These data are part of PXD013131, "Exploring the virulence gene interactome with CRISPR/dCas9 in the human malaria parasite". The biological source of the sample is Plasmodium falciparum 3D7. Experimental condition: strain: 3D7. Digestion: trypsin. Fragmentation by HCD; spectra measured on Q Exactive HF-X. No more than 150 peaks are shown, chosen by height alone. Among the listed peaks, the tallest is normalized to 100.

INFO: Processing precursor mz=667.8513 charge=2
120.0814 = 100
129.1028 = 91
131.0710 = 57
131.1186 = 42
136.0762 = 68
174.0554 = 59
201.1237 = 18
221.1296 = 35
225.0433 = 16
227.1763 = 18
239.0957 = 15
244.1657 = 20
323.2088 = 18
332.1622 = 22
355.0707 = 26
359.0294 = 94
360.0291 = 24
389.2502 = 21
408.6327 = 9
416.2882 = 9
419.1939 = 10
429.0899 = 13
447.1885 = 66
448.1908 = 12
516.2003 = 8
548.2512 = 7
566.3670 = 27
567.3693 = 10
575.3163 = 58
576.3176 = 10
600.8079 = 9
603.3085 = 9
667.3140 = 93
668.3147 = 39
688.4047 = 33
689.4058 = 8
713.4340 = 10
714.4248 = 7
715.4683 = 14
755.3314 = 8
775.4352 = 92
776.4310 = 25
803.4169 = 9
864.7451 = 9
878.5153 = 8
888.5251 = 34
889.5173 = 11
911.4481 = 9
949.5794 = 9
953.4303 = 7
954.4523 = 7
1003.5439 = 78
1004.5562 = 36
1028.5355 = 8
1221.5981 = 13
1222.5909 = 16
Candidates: {"LW[Dioxidation]DLSLGETIR": "90%"}
Modifications: dioxidation on W2
Theoretical neutral mass: 1333.6878 Da
Intensity explained: 32%
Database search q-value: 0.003
Taxon: Plasmodium falciparum
Neutral mass: 1333.688 Da
Stretches of unproven order: G7-E8, T9-R11
Fragment assignments: y7 at 775.4352; y9 at 1003.5439; b3 at 447.1885; y5 at 575.3163; y9 M+1 at 1004.5562; y8 at 888.5251; y6 at 688.4047; b2 at 332.1622; y3 at 389.2502; y10 M+1 at 1222.5909; y10 at 1221.5981; b3 M+1 at 448.1908; a3 at 419.1939; y5 M+1 at 576.3176; y6 M+1 at 689.4058